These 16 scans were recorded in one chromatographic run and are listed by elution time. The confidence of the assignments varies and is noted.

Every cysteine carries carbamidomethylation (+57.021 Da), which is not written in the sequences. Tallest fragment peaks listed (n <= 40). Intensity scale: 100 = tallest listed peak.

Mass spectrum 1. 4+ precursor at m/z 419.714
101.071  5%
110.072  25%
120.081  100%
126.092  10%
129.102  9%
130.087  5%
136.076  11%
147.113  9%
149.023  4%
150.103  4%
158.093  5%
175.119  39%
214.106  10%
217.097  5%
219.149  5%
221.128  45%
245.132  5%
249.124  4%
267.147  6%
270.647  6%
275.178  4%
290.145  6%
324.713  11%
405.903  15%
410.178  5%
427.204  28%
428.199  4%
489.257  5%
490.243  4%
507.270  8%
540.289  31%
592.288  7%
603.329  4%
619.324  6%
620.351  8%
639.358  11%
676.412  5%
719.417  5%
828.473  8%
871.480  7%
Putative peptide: not identified
Neutral mass: 1674.827 Da

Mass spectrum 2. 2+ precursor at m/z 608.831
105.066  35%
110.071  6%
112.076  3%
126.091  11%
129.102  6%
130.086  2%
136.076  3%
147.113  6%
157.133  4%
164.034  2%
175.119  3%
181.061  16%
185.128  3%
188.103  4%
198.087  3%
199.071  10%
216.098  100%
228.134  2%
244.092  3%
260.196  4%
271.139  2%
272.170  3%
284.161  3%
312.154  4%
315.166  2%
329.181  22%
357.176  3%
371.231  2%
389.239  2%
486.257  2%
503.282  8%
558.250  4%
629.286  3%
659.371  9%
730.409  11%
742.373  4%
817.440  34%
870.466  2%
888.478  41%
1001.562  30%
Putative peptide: SQLASAK[+27.9949]NELK, probability 90%
Protein match: Co-chaperone DjlA N-terminal domain-containing protein (SCO7481, Q93JB5)
Residues: 56-66
Neutral mass: 1215.647 Da
Annotated peaks: 216.098: b2, 888.478: y8, 817.440: y7, 1001.562: y9, 329.181: b3, 730.409: y6, 199.071: b2-17, 659.371: y5, 503.282: y4, 147.113: y1, 129.102: y1-18, 188.103: a2, 260.196: y2, 312.154: b3-17, 157.133: internal LA-28, 185.128: internal LA, 198.087: b2-18, 244.092: internal NE, 357.176: internal NEL, 228.134: internal AK[+27.9949], 389.239: y3, 870.466: y8-18, 130.086: y1-17, 486.257: y4-17, 371.231: y3-18, 271.139: internal K[+27.9949]N, 315.166: internal SAK[+27.9949]

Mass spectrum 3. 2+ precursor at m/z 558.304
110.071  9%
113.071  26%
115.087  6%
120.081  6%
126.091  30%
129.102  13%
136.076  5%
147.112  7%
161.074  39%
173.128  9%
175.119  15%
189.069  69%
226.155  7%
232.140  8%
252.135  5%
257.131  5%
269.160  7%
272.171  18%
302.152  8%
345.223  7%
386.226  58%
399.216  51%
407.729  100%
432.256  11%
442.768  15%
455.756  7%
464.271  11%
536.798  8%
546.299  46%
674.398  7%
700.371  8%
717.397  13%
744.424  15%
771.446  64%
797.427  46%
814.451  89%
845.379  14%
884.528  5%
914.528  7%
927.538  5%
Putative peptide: GMLPK[+43.0058]NSLGR, probability 90%
Protein match: Large ribosomal subunit protein uL13 (rplM, Q53874)
Residues: 107-116
Neutral mass: 1114.593 Da
Annotated peaks: 407.729: y7^2, 814.451: y7, 189.069: b2, 399.216: y7-17^2, 797.427: y7-17, 546.299: y5, 161.074: a2, 175.119: y1, 717.397: y6, 432.256: y4, 464.271: y8^2, 232.140: y2, 302.152: b3, 700.371: y6-17, 455.756: y8-17^2, 269.160: internal PK[+43.0058], 345.223: y3, 927.538: y8

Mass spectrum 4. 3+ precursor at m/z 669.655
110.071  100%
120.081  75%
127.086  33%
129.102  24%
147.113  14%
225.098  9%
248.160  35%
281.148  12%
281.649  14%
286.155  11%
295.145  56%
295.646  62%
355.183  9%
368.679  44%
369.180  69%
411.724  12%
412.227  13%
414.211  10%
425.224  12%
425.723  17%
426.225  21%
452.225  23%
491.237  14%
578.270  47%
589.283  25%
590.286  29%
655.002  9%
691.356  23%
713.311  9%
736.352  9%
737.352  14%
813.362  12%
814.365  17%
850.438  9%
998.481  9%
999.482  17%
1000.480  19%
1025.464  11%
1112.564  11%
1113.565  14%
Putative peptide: VWQWK[+42.0106]SESGGQISGQMR at M+1, probability 80% / something unlisted, probability 20%
Neutral mass: 2005.943 Da (M+1 peak)
Annotated peaks: 578.270: y5, 691.356: y6, 491.237: y4, 286.155: b2, 414.211: b3

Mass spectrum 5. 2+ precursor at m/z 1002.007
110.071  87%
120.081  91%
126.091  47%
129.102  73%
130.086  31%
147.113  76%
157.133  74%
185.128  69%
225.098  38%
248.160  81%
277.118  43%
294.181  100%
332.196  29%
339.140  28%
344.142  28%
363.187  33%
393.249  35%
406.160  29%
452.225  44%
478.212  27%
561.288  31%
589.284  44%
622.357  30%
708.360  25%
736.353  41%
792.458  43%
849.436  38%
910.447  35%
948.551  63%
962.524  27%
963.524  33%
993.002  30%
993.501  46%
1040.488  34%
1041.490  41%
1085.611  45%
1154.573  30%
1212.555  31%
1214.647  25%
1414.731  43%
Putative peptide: HSNLHFIIGK[+42.0106]TSFDDTK at M+1, probability 99%
Protein match: Large ribosomal subunit protein uL1 (rplA, P48950)
Residues: 168-184
Neutral mass: 2001.999 Da (M+1 peak)
Annotated peaks: 120.081: imm F, 110.071: imm H, 248.160: y2, 147.113: y1, 129.102: y1-18, 126.091: imm K(ac)-17, 452.225: b4, 589.284: b5, 1041.490: y9 13C, 736.353: b6, 849.436: b7, 225.098: b2, 1040.488: y9, 963.524: b8 13C, 363.187: y3, 130.086: y1-17, 561.288: a5, 339.140: b3, 478.212: y4, 962.524: b8, 708.360: a6

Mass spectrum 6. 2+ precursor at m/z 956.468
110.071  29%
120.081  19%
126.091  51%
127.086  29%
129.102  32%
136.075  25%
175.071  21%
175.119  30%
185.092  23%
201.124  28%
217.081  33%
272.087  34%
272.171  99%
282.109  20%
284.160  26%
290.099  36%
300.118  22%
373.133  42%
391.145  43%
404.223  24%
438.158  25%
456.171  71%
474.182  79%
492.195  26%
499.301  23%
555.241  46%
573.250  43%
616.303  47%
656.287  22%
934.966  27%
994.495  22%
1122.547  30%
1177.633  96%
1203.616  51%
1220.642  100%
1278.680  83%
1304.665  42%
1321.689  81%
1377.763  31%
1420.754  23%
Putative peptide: DALENFVQSYKPDAASR at M+1, probability 80% / something unlisted, probability 20%
Neutral mass: 1910.921 Da (M+1 peak)
Annotated peaks: 1203.616: y11-18, 616.303: y6, 175.119: y1, 1122.547: y10, 136.075: imm Y, 404.223: y4, 994.495: y9, 120.081: imm F

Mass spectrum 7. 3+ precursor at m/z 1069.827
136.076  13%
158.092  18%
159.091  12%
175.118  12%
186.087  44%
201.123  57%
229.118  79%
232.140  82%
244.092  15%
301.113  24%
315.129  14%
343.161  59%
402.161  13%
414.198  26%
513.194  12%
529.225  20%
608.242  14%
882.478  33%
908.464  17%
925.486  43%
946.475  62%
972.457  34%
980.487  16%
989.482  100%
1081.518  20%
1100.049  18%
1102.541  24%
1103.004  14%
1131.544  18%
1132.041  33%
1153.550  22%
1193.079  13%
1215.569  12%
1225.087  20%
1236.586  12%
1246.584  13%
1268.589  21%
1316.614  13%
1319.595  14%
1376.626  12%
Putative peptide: no peptide assigned
Neutral mass: 3206.459 Da

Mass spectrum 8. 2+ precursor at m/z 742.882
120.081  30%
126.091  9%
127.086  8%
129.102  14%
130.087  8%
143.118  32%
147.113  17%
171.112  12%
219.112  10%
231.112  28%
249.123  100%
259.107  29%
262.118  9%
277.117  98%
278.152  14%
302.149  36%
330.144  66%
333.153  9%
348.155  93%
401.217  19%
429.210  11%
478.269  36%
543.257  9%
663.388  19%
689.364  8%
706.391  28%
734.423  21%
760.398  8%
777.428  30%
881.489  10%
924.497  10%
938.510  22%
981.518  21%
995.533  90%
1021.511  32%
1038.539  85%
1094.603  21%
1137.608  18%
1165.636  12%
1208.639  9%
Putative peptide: EFAVGGFAGK[+43.0058]SLMK, probability 90%
Protein match: Multifunctional 2-oxoglutarate metabolism enzyme (SCO5281, Q9FBR4)
Residues: 472-485
Neutral mass: 1483.749 Da
Annotated peaks: 249.123: a2, 277.117: b2, 348.155: b3, 1038.539: y10, 330.144: b3-18, 478.269: y4, 1021.511: y10-17, 143.118: internal AV-28, 120.081: imm F, 777.428: y7, 259.107: b2-18, 706.391: y6, 981.518: y9, 1137.608: y11, 147.113: y1, 278.152: y2, 129.102: y1-18, 171.112: internal AV, 429.210: b4-18, 219.112: internal FA, 924.497: y8, 1208.639: y12, 333.153: internal GGFA, 543.257: b6-18, 262.118: internal GGF, 689.364: y6-17, 760.398: y7-17, 130.087: y1-17

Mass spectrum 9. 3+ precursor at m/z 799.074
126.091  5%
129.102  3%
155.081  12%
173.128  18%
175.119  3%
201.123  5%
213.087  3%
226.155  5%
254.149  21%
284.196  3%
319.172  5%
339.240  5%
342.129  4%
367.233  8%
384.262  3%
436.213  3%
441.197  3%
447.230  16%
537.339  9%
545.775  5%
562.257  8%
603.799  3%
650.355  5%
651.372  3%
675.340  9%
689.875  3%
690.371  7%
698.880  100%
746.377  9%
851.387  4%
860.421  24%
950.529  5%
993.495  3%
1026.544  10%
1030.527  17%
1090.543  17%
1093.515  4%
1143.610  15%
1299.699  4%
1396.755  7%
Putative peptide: LAK[+43.0058]SYMNAGNLVPDEVTIAM[+15.9949]AK, probability 25% / [+43.0058]-LAKSYMNAGNLVPDEVTIAM[+15.9949]AK, probability 15% / something unlisted, probability 60%
The peaks do not settle the modification site.
Neutral mass: 2394.200 Da
Annotated peaks, taking the likeliest candidate: 1090.543: y10, 1026.544: y10-64, 650.355: y6, 201.123: y2-17, 545.775: y10^2, 1093.515: b10, 603.799: b11^2, 129.102: y1-18, 993.495: y9

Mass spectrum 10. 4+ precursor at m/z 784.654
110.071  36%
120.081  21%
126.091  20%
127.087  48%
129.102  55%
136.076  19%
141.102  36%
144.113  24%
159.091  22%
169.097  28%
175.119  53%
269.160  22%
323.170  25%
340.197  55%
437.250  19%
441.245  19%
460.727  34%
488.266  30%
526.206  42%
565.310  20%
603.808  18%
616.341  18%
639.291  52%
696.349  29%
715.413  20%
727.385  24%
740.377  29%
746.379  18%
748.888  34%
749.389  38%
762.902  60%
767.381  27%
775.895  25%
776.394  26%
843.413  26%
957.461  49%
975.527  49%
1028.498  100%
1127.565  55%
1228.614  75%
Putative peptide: RPGN[+0.9840]WKHVVNPFK[+42.0106]PSWGEPYVDQVVR at M+1, probability 40% / RPGNWKHVVN[+0.9840]PFK[+42.0106]PSWGEPYVDQVVR at M+1, probability 20% / something unlisted, probability 40%
Neutral mass: 3134.587 Da (M+1 peak)
Annotated peaks, taking the likeliest candidate: 175.119: y1, 975.527: y8, 110.071: imm H, 488.266: y8^2, 740.377: b6, 159.091: imm W, 120.081: imm F, 715.413: y6, 126.091: imm K(ac)-17, 136.076: imm Y, 616.341: y5

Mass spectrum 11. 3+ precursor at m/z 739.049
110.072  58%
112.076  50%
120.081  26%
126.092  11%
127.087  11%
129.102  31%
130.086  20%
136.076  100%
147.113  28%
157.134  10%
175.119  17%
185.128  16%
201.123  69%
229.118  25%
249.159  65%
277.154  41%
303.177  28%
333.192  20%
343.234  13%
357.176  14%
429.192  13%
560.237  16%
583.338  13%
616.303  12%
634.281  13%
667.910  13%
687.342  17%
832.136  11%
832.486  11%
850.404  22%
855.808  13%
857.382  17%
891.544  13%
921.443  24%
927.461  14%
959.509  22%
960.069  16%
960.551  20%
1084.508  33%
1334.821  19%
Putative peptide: DLAGIHFTGSTK[+27.9949]TFQHLWK, probability 30% / something unlisted, probability 70%
Neutral mass: 2214.125 Da
Annotated peaks: 201.123: a2, 110.072: imm H, 129.102: y1-18, 147.113: y1, 120.081: imm F, 229.118: b2, 959.509: y7, 333.192: y2, 130.086: y1-17, 357.176: b4, 583.338: y4

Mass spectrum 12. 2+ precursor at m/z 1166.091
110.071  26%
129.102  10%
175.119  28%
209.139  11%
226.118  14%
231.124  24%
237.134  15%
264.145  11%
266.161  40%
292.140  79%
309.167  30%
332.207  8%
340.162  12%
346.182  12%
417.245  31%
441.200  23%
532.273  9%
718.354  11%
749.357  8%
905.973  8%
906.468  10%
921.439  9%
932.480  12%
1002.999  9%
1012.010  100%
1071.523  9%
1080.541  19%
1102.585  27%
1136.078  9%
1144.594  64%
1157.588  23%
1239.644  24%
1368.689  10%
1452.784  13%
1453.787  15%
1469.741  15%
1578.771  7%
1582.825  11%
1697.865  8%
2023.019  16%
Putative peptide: K[+43.0058]HPDLDITEHGLTLWDLER, probability 85% / something unlisted, probability 15%
Protein match: Multifunctional 2-oxoglutarate metabolism enzyme (SCO5281, Q9FBR4)
Residues: 453-471
Neutral mass: 2330.167 Da
Annotated peaks: 1012.010: y17^2, 292.140: b2-17, 417.245: y3, 309.167: b2, 175.119: y1, 1102.585: y9, 110.071: imm H, 1239.644: y10, 1157.588: p-17^2, 441.200: internal PDLD, 1080.541: y18^2, 2023.019: y17, 1469.741: y12, 932.480: y7, 718.354: y5, 1582.825: y13, 906.468: y15^2 13C, 1368.689: y11, 1071.523: y18-18^2, 1002.999: y17-18^2, 532.273: y4, 1697.865: y14, 749.357: b6, 905.973: y15^2

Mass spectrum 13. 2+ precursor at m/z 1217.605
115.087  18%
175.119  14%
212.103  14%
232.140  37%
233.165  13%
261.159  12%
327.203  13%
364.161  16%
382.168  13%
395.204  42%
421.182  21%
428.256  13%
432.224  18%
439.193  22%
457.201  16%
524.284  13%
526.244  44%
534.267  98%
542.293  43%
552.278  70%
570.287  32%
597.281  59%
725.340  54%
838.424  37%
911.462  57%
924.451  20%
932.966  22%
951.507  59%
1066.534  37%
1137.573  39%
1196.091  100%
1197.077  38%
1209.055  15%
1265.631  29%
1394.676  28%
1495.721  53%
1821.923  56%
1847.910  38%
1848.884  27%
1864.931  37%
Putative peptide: GGPSTGLPTK[+43.0058]TEQADLLQAM[+15.9949]FGR, probability 90%
Neutral mass: 2433.195 Da
Annotated peaks: 552.278: b7-18, 951.507: y8, 597.281: y5, 725.340: y6, 1495.721: y13, 526.244: y4, 542.293: a7, 1137.573: y10, 1847.910: y16-17, 838.424: y7, 1864.931: y16, 1066.534: y9, 232.140: y2, 570.287: b7, 1265.631: y11, 1394.676: y12, 932.966: y16^2, 439.193: b6-18, 924.451: y16-17^2, 457.201: b6, 175.119: y1, 212.103: b3, 382.168: b5-18

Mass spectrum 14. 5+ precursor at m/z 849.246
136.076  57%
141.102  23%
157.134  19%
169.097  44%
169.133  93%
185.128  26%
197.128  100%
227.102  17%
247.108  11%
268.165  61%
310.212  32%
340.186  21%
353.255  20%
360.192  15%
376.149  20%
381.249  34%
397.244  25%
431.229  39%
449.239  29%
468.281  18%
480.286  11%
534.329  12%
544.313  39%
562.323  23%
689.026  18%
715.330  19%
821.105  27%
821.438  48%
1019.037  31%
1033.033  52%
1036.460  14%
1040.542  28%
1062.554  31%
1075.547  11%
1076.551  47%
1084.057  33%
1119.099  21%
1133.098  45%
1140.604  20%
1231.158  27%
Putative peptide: ALYTLPELPYDYSALAPVISPEIIELHHDK[+27.9949]HHAAYVK, probability 25% / something unlisted, probability 75%
Neutral mass: 4241.194 Da
Annotated peaks: 268.165: internal APV, 136.076: imm Y, 1033.033: y17^2, 821.438: y21^3 13C, 1076.551: y18^2, 1133.098: y19^2, 431.229: b4-18, 544.313: b5-18, 381.249: internal LAPV, 310.212: internal PVI, 449.239: b4, 821.105: y21^3, 1231.158: y21^2, 185.128: b2, 397.244: internal PVIS, 562.323: b5, 340.186: internal LPE, 376.149: internal PYD, 715.330: internal PELPYD, 157.134: a2, 689.026: y17^3, 534.329: a5, 480.286: y4

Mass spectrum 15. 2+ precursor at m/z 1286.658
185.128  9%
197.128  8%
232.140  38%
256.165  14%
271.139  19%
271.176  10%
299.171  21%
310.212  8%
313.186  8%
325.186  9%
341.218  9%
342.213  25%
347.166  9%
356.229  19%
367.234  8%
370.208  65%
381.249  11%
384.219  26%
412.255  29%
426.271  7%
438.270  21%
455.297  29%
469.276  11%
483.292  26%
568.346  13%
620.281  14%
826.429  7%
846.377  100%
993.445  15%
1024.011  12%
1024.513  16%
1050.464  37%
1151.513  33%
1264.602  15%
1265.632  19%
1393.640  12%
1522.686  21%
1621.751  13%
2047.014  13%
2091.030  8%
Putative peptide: IAAAGVPVTK[+43.0058]VEELTGFPECLDGR, probability 75% / [+43.0058]-IAAAGVPVTKVEELTGFPECLDGR, probability 5% / something unlisted, probability 20%
The peaks do not settle the modification site.
Protein match: Bifunctional purine biosynthesis protein PurH (purH, Q9KY50)
Residues: 49-72
Neutral mass: 2571.301 Da
Annotated peaks, taking the likeliest candidate: 846.377: y7, 232.140: y2, 1050.464: y9, 1151.513: y10, 455.297: a6, 384.219: b5, 483.292: b6, 299.171: internal AAGV, 1522.686: y13, 271.139: internal AAAG, 356.229: a5, 1264.602: y11, 993.445: y8, 256.165: b3, 620.281: y5, 1621.751: y14, 568.346: internal PVTK[+43.0058]V, 1393.640: y12, 469.276: internal PVTK[+43.0058], 271.176: internal K[+43.0058]V, 185.128: b2, 347.166: y3, 325.186: internal AGVP, 197.128: internal VP

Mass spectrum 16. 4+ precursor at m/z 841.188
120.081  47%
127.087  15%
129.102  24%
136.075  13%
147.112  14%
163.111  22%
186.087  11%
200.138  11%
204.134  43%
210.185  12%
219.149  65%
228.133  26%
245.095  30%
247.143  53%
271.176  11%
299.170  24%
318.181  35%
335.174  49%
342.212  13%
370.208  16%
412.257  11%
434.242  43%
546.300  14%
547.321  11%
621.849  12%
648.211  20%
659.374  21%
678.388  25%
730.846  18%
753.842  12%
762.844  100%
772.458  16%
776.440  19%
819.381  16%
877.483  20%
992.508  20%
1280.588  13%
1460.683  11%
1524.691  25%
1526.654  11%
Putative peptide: FVALDLLK[+43.0058]NANIAAAGVLPM[+15.9949]CQDTGTAIVMGK, probability 85% / something unlisted, probability 15%
Protein match: Fumarate hydratase class I (fumB, Q9FBN4)
Residues: 86-117
Neutral mass: 3360.723 Da
Annotated peaks: 762.844: y14^2, 219.149: a2, 247.143: b2, 335.174: y3, 120.081: imm F, 204.134: y2, 434.242: y4, 318.181: b3, 245.095: internal PM[+15.9949], 228.133: internal NI, 678.388: b12^2, 1524.691: y14, 299.170: internal ANI, 129.102: y1-18, 659.374: b6, 877.483: y9, 648.211: internal PM[+15.9949]CQD, 992.508: y10, 776.440: y8, 730.846: y14-64^2, 370.208: internal ANIA, 819.381: y15^2, 772.458: b7, 546.300: b5, 147.112: y1, 1280.588: y12, 753.842: y14-18^2, 621.849: b11^2, 1460.683: y14-64, 186.087: internal NA, 547.321: y5, 200.138: internal NI-28

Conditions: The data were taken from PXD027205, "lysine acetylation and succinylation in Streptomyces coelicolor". The origin of the sample is Streptomyces coelicolor. Experimental condition: strain: M145; material: mycelium cells; medium: TSB with 50 mM glucose; time: log phase, 2 days. Digestion enzyme: trypsin. Measured on Q Exactive HF-X (HCD).